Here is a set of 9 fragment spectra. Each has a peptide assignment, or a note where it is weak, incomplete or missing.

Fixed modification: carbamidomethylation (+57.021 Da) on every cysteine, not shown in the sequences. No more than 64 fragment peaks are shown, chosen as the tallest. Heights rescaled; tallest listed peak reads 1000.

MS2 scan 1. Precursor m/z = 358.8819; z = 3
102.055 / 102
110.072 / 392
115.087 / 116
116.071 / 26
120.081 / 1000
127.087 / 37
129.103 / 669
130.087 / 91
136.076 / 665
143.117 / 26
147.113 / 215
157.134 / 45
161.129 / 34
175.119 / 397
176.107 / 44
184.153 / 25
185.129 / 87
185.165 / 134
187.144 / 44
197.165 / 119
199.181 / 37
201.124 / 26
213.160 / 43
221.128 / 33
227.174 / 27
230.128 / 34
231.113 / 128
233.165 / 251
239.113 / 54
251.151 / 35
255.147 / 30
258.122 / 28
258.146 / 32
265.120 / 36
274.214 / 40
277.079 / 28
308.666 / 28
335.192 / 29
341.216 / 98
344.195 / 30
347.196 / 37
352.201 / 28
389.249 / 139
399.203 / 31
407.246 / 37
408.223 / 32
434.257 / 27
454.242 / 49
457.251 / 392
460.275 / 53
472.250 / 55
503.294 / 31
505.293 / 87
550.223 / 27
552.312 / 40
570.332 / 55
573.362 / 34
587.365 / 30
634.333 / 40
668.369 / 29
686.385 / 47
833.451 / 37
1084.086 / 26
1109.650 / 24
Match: KIFTLHTSK
Assignment confidence: 0.65
Other candidates: something unlisted, probability 0.35
Assigned peaks:
  147.113 y1
  335.192 y3
  472.250 y4
  686.385 y6
  833.451 y7
  389.249 b3
  129.103 y1-H2O
  130.087 y1-NH3
  454.242 y4-H2O
  668.369 y6-H2O
  408.223 y7-H2O(2+)
  110.072 immonium H
  120.081 immonium F

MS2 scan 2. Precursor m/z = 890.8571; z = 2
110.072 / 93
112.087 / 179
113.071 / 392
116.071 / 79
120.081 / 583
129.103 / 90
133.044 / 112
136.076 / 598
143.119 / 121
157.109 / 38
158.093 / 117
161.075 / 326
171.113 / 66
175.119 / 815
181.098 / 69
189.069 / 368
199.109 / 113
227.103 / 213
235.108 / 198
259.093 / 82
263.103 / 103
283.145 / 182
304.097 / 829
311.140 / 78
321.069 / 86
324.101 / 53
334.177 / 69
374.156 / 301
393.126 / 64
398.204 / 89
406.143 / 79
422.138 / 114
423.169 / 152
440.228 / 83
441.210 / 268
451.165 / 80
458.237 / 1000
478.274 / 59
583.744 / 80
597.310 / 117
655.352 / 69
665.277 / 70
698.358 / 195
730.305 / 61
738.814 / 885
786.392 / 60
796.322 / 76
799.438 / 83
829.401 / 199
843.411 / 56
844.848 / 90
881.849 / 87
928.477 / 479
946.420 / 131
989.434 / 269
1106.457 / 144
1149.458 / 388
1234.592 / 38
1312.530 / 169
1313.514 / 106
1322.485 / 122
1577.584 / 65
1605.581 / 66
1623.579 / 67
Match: no reliable match

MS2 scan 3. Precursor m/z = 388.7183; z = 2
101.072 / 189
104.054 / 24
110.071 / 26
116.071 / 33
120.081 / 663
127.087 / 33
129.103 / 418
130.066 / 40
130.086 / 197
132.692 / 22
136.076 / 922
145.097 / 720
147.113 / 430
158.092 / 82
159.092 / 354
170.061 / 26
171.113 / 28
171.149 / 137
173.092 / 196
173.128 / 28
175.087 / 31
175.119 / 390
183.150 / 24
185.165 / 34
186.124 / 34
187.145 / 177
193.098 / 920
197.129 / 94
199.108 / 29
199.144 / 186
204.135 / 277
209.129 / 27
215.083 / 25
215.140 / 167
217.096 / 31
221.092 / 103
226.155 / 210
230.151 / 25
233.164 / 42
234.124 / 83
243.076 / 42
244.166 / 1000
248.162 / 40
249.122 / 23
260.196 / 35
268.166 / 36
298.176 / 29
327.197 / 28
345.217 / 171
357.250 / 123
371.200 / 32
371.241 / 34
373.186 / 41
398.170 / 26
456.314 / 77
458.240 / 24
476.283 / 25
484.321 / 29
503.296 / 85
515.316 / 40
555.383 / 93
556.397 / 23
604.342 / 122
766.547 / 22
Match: TATLWGK
Assignment confidence: 0.45
Other candidates: something unlisted, probability 0.55
Assigned peaks:
  147.113 y1
  204.135 y2
  503.296 y4
  604.342 y5
  173.092 b2
  129.103 y1-H2O
  130.086 y1-NH3
  186.124 y2-H2O
  373.186 y3-NH3
  145.097 a2
  458.240 internal TLWG
  159.092 immonium W

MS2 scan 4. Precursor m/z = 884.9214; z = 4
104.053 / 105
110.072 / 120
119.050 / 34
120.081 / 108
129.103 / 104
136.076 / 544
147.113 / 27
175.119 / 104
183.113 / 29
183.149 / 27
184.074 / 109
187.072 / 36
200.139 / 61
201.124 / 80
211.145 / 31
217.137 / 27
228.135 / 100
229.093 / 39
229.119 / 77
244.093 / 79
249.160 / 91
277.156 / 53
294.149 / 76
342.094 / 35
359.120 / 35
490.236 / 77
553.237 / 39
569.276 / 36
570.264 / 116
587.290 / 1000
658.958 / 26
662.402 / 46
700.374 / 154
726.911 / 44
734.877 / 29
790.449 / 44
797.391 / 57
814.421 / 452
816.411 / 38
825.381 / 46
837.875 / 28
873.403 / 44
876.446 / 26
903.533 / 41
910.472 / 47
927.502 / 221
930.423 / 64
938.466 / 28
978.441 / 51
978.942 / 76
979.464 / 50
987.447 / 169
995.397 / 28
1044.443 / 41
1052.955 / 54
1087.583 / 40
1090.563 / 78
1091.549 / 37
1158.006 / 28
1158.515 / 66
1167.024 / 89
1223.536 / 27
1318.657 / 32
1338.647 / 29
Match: no reliable match

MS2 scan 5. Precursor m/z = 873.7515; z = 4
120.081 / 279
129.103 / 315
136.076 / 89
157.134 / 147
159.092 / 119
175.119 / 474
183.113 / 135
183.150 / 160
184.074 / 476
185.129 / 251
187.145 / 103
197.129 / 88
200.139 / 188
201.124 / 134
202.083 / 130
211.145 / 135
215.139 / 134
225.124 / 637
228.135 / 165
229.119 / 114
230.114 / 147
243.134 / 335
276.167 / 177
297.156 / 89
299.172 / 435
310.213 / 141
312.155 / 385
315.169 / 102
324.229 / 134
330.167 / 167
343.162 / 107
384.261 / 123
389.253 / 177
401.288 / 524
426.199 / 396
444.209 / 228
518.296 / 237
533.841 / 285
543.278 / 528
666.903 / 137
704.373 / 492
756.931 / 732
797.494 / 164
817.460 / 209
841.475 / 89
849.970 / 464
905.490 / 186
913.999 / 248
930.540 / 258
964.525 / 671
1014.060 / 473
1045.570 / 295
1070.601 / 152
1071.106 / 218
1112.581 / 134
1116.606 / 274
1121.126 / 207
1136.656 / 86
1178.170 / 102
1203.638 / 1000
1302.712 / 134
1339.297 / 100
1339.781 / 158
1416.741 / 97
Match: unidentified

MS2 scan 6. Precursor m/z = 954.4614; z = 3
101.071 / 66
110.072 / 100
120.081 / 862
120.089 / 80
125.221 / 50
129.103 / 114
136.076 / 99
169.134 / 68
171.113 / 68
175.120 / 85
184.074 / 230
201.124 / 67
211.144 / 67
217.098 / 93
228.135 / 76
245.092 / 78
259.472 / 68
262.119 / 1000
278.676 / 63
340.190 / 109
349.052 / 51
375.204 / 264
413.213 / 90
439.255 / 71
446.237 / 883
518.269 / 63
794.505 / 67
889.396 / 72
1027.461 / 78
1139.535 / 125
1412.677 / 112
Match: unassigned

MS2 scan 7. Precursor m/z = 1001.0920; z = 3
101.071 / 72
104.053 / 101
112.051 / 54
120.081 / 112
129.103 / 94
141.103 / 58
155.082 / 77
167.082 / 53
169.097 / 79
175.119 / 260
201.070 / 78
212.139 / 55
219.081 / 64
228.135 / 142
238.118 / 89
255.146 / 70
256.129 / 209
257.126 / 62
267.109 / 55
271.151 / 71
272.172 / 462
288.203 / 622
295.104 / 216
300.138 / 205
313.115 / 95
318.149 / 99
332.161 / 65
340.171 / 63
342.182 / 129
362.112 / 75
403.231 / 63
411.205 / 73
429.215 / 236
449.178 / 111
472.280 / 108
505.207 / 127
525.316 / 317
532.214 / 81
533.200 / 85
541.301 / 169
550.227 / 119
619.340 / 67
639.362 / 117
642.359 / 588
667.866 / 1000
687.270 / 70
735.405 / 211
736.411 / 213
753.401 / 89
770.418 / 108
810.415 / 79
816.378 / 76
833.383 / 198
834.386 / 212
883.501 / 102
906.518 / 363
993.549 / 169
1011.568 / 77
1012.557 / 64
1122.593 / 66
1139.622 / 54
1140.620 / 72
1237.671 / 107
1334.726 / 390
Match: unknown

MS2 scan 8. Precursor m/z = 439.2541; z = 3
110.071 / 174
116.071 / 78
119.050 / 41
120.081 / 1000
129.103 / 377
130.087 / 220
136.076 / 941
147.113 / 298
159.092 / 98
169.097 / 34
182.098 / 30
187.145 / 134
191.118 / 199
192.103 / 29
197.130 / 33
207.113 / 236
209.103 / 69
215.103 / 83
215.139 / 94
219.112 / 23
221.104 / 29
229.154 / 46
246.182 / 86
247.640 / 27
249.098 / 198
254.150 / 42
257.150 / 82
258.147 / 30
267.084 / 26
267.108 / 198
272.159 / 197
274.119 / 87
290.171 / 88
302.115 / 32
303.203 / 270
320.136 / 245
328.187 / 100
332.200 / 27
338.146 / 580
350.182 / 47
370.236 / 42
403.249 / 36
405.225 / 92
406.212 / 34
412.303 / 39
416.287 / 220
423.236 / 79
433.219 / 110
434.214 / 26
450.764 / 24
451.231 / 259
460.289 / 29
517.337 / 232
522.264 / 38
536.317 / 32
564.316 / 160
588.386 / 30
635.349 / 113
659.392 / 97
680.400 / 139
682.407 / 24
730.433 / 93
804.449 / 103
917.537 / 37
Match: unidentified

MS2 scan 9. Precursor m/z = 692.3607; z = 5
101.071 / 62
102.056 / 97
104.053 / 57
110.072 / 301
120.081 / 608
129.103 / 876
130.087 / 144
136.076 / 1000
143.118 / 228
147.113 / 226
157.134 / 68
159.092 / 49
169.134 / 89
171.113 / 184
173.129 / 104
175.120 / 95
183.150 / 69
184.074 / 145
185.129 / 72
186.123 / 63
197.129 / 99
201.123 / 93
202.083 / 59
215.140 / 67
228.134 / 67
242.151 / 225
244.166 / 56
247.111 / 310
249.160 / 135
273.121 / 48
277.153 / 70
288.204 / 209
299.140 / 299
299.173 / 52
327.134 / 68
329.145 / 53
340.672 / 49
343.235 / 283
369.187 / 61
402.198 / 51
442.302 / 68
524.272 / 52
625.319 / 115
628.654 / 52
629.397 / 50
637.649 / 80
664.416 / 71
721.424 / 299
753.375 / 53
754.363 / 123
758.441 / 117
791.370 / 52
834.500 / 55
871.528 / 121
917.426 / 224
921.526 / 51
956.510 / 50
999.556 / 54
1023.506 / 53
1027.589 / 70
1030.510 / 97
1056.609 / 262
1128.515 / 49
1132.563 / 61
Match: unknown

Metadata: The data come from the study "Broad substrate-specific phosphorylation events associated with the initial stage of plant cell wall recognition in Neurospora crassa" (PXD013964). Taxonomy: Neurospora crassa. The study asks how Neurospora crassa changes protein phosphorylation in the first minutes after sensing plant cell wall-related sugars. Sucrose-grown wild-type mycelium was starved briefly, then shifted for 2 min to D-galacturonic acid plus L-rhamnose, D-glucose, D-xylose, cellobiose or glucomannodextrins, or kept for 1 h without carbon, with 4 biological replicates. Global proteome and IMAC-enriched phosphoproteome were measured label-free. Proteins were subjected to digestion with trypsin. Instrument: Q Exactive.